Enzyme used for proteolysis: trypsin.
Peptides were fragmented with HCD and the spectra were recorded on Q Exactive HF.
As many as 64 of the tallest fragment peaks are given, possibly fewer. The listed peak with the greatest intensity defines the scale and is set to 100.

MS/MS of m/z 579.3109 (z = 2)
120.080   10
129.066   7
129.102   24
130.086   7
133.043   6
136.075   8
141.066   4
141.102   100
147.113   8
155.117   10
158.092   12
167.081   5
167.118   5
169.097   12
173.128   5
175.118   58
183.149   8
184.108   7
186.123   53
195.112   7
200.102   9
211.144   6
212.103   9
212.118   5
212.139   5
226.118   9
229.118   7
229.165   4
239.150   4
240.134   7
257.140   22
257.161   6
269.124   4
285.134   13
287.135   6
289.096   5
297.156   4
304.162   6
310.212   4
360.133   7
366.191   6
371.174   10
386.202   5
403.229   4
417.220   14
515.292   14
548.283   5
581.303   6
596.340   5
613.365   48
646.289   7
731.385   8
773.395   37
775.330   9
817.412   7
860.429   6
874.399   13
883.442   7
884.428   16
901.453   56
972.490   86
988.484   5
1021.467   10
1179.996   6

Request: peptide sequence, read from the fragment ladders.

The 2+ precursor ion, m/z 579.3109, has neutral mass 1156.607 Da.

Reading from the C-terminal end, the y series starts at water plus a proton (19.018):
y1 175.118: +156.100 = R
y2 304.162: +129.044 = E
y3 403.229: +99.067 = V
y5 613.365: +210.136 = possibly L/I + P
y6 773.395: +160.030 = C(+57.02)
y7 901.453: +128.058 = Q
y8 972.490: +71.037 = A
Difference between MH+ and the last y ion: 185.12 = K with the terminal +57.02

The b series goes from the N-terminus, and its starting value is a proton (1.007):
b1 186.123: +185.116 = K with the terminal +57.02
b2 257.161: +71.038 = A

Together the steps give (cam)-KAQC(cam){210.136}VER, with each open stretch written as its mass.

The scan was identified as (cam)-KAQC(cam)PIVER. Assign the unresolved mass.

PI weighs 210.137, for the gap of 210.136.
Total: 1156.602 Da calculated, 1156.607 Da from the precursor.

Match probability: 0.90
Labelled peaks: 133.043 is C(cam) immonium, 158.092 is y1-NH3, 175.118 is y1, 183.149 is int PI-CO, 186.123 is b1, 200.102 is int AQ, 211.144 is int PI, 229.118 is int VE, 229.165 is a2, 239.150 is b2-H2O, 240.134 is b2-NH3, 257.161 is b2, 287.135 is y2-NH3, 289.096 is int QC(cam), 304.162 is y2, 310.212 is int PIV, 360.133 is int AQC(cam), 371.174 is int C(cam)PI, 386.202 is y3-NH3, 403.229 is y3, 596.340 is y5-NH3, 613.365 is y5, 773.395 is y6, 883.442 is y7-H2O, 884.428 is y7-NH3, 901.453 is y7, 972.490 is y8